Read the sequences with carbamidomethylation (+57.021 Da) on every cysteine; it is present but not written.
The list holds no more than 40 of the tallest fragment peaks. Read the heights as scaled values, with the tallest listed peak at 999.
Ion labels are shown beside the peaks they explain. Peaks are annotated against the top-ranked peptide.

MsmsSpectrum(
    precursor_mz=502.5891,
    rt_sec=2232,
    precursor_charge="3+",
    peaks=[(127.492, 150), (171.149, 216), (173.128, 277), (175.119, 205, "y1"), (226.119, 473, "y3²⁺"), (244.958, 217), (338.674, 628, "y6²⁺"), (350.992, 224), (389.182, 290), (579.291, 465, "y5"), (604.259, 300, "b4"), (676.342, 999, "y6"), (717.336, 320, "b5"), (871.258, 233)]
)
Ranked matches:
1. KWCELIPGAEFR [secure]
Molecular formula: C69H104N18O18S
Monoisotopic mass: 1504.7497 Da
Matched intensity: 68%
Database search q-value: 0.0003
Protein match: Translation initiation factor eIF2 assembly protein (CDC123, O75794)
Position in protein: 168-179
Protein's organism: Homo sapiens
Observed mass: 1504.745 Da
Order taken from the database: K1-E4, G8-A9, E10-F11

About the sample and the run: The sample derives from Homo sapiens. Recorded for this sample: strain: HEK293T; material: cell lysate immunoprecipitate; genotype: Flag-DCLK1 overexpression; extract: co-immunoprecipitation. The protease here was trypsin. Acquisition details: instrument Q Exactive Plus, fragmentation HCD.